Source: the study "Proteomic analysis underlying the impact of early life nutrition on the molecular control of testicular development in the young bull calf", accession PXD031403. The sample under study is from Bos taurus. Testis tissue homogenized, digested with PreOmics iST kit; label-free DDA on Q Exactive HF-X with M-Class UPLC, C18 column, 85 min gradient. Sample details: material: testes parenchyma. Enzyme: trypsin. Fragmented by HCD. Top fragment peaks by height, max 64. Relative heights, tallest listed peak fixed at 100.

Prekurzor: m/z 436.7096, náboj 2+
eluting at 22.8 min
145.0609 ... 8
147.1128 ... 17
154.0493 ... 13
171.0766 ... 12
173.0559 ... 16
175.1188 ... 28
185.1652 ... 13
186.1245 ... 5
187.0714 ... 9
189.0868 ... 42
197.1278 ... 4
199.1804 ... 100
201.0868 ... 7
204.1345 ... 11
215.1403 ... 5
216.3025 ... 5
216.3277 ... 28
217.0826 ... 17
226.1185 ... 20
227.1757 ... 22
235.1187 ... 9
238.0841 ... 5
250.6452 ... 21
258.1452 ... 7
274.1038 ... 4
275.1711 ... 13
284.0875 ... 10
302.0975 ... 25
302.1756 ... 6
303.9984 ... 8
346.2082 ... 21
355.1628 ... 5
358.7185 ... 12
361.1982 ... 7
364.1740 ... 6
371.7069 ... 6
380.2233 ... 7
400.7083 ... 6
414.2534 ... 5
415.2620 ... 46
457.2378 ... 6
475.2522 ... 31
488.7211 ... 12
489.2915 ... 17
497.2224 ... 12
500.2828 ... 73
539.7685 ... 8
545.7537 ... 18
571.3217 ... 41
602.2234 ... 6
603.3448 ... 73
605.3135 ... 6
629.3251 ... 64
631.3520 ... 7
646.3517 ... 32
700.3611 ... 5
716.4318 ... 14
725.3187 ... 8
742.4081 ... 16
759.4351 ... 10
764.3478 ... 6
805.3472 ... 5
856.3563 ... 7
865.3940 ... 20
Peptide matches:
#1 DGEAPLDR, almost certain
Elemental formula: C35H57N11O15
Error: +1.2 ppm
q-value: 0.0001
Species: Bos taurus
Stretches of unproven order: D1-G2, P5-D7
Fragment matches: 175.1188 y1 | 500.2828 y4 | 250.6452 y4^2 | 571.3217 y5 | 700.3611 y6 | 173.0559 b2 | 302.0975 b3 | 284.0875 b3-H2O | 145.0609 a2 | 274.1038 a3 | 355.1628 int. GEAP